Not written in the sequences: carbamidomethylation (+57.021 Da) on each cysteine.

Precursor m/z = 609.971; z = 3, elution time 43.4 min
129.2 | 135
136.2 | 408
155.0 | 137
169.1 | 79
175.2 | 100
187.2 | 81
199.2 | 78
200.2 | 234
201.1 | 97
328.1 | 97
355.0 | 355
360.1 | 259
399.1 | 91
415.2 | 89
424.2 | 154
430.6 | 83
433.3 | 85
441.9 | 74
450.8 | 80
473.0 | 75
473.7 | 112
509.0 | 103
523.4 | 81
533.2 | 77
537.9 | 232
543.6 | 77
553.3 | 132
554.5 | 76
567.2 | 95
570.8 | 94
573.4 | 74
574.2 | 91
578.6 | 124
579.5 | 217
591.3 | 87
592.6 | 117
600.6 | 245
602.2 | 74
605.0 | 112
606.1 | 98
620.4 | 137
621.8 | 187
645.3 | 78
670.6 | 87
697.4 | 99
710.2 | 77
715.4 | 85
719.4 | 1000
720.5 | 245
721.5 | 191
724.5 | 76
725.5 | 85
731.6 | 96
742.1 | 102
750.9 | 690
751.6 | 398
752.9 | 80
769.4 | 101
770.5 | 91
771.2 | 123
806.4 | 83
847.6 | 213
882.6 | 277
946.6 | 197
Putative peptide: SKGAM[Oxidation]EVQVYPGSSLMK - good, 90%
PTMs: oxidation on M5
Chemical formula: C78H130N20O26S2
Bond coverage: 3 of 16
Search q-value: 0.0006
Protein match: C4-dicarboxylate ABC transporter (dctP, A0A1S1P477)
Position in protein: 64-80
Organism: Methylorubrum extorquens
Stretches of unproven order: S1-E6, V7-Q8, Y10-K17
Assignments:
882.6  y8
441.9  y8++
605.0  y11++ +VQV
620.4  b6
847.6  b8 +VQ
946.6  b9 +V
129.2  y1-H2O
199.2  b2-NH3
719.4  y7 or b7
136.2  imm Y

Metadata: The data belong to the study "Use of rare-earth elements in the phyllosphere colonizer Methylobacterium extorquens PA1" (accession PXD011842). Sample origin: Methylorubrum extorquens PA1. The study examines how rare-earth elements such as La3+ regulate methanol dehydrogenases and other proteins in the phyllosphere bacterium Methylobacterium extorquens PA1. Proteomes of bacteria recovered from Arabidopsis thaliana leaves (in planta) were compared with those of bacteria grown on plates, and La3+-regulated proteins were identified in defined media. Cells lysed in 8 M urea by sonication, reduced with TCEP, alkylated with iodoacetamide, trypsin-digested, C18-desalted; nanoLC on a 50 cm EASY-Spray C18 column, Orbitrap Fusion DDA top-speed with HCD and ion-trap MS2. Sample conditions: strain: PA1; material: bacterial cells; setting: in planta (Arabidopsis thaliana phyllosphere). Digested with trypsin. Which instrument and fragmentation? Orbitrap Fusion and HCD. Low-resolution MS/MS; allow 0.5 m/z on fragment masses.